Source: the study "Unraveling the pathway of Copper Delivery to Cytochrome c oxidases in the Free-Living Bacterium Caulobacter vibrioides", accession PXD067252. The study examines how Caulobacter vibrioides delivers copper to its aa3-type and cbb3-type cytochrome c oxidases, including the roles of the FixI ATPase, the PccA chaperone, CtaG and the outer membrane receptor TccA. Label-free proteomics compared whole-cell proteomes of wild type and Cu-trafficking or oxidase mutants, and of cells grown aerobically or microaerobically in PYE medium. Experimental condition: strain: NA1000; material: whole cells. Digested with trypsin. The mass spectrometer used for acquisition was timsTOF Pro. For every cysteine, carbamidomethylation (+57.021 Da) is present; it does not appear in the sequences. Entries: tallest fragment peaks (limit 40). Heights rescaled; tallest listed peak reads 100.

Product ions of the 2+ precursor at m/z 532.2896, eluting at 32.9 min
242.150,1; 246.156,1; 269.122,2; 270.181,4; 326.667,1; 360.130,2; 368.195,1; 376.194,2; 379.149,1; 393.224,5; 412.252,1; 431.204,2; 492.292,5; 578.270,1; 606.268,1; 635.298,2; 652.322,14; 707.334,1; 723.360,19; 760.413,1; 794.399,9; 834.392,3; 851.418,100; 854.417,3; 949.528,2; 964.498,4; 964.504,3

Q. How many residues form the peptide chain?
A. 10 residues long.

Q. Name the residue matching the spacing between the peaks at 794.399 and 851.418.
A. Observed difference: 57.019. Matching residue: glycine (G). Residue mass: 57.021.

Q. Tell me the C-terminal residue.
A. Arginine, i.e. R.

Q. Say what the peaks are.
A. 242.150 (int. IGA) | 246.156 (y2) | 270.181 (b3) | 326.667 (y5++) | 376.194 (y3-NH3) | 393.224 (y3) | 412.252 (b5) | 492.292 (y4) | 635.298 (y5-NH3) | 652.322 (y5) | 723.360 (y6) | 794.399 (y7) | 834.392 (y8-NH3) | 851.418 (y8) | 964.504 (y9)

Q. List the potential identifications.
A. VIGAACVFAR
Assignment confidence: 0.99

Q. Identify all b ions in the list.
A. b3 and b5.